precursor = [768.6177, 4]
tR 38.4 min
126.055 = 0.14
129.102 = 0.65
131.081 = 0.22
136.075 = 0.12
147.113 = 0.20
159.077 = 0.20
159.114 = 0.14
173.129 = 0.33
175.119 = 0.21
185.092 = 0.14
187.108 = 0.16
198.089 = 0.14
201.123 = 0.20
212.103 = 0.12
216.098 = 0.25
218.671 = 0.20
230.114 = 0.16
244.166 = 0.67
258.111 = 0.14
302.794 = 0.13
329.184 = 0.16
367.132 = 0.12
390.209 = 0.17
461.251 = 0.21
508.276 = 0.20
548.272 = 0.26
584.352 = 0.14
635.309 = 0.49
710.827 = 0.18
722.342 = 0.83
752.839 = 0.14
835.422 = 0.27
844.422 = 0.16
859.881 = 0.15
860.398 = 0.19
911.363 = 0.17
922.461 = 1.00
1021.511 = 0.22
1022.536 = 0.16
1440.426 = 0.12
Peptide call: DNHSSQQNPRNAATQSVSQVSLSSSAASGR (90%)
Share of listed intensity explained: 66% | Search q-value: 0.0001 | Source protein: Uncharacterized protein (IFM60648_04102, A0ABQ1A5J5) | Protein positions: 37-66 | Measured neutral mass: 3070.442 Da
Ions assigned:
int(SA-CO) 131.081
int(SA) 159.077
int(SV-CO) 159.114
int(SL-CO) 173.129
y1 175.119
int(SV) 187.108
int(SQ-H2O) 198.089
int(SL) 201.123
int(NP) 212.103
int(SQ) 216.098
int(TQ) 230.114
b3 367.132
y4 390.209
y5 461.251
y6 548.272
y7 635.309
b13 2+ 710.827
y8 722.342
b14-NH3 2+ 752.839
y9 835.422
y25 3+ 844.422
b16-H2O 2+ 859.881
b8 911.363
y10 922.461
y11 1021.511

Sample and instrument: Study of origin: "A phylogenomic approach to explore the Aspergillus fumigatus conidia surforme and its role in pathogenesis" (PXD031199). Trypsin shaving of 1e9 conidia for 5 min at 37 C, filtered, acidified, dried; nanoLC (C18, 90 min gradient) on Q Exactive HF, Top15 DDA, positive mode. Sample conditions: material: conidial surface peptides (trypsin shaving); medium: potato dextrose agar. The sample was digested using trypsin. Which instrument? Q Exactive HF.